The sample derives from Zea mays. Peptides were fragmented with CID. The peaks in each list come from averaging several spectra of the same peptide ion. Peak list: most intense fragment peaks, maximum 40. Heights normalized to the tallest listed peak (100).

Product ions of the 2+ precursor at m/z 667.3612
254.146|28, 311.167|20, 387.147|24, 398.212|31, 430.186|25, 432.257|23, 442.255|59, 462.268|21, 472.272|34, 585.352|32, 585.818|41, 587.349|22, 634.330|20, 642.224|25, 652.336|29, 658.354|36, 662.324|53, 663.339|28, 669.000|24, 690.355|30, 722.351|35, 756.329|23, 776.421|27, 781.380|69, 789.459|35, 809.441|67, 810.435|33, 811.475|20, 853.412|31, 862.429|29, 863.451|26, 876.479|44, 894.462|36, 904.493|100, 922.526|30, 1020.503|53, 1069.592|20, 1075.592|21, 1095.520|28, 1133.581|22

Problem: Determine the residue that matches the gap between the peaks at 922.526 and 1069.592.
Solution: The residue matching the gap of 147.066 is phenylalanine (F), residue mass 147.068.

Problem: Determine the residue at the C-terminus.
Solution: Residue: lysine (K).

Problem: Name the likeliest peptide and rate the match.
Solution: YTFLHSLPLDK
Confidence: near certain, 99%

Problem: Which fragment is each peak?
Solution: y4 = 472.27; y5 = 585.35; y7 = 809.44; y8 = 922.53; y9 = 1069.59; y10++ = 585.82; b5 = 662.32; b7 = 862.43; a5 = 634.33; precursor-H2O++ = 658.35; int. FLH = 398.21; b5 M+1 = 663.34; y7 M+1 = 810.44

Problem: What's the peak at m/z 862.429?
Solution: The peak at m/z 862.429 is b7: the first 7 residues (YTFLHSL), charge 1+.